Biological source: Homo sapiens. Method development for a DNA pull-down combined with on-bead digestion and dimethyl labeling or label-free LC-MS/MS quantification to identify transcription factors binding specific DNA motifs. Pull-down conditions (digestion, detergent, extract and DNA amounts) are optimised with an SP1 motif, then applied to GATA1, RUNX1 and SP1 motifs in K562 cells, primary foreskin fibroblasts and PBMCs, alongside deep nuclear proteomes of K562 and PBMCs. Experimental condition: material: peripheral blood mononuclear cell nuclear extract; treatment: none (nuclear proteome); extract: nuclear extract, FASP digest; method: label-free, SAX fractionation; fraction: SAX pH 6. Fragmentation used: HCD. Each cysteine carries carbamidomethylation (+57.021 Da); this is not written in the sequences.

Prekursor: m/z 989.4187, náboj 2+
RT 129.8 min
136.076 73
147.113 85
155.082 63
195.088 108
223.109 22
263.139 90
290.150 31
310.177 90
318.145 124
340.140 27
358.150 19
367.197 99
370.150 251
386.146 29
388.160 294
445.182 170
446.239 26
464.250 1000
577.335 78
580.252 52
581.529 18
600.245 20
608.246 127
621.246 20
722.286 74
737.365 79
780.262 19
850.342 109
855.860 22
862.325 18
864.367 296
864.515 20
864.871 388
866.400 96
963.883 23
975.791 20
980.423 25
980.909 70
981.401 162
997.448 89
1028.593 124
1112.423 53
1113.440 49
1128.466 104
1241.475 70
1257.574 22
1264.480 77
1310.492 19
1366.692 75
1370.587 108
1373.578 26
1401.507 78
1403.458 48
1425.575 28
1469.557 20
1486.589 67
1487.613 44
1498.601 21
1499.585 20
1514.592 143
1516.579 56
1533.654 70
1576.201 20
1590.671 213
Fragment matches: 147.11: y1, 310.18: y2, 367.20: y3, 464.25: y4, 577.34: y5, 737.37: y6, 866.40: y7, 997.45: y8, 1370.59: y11, 1533.65: y12, 1590.67: y13, 864.37: y14 2+, 388.16: b3, 445.18: b4, 608.25: b5, 722.29: b6, 850.34: b7, 981.40: b8, 1112.42: b9, 1241.48: b10, 621.25: b10 2+, 1401.51: b11, 1514.59: b12, 446.24: y4-H2O, 855.86: y14-NH3 2+, 370.15: b3-H2O, 223.11: a2, 580.25: a5, 1486.59: a12, 980.42: p-H2O 2+, 980.91: p-NH3 2+, 155.08: int(PG), 195.09: int(HG), 318.15: int(PGY), 358.15: int(YHG), 136.08: imm Y, 864.87: y14 2+ iso1
Sequence: SYHGYNQMMECLPGYK (99%)
Theoretical neutral mass: 1976.8219 Da | Precursor mass error: +0.5 ppm | Backbone bonds with an ion: 14 of 15 | Species: Homo sapiens | Measured neutral mass: 1976.823 Da | Residues whose order the peaks leave open: S1-Y2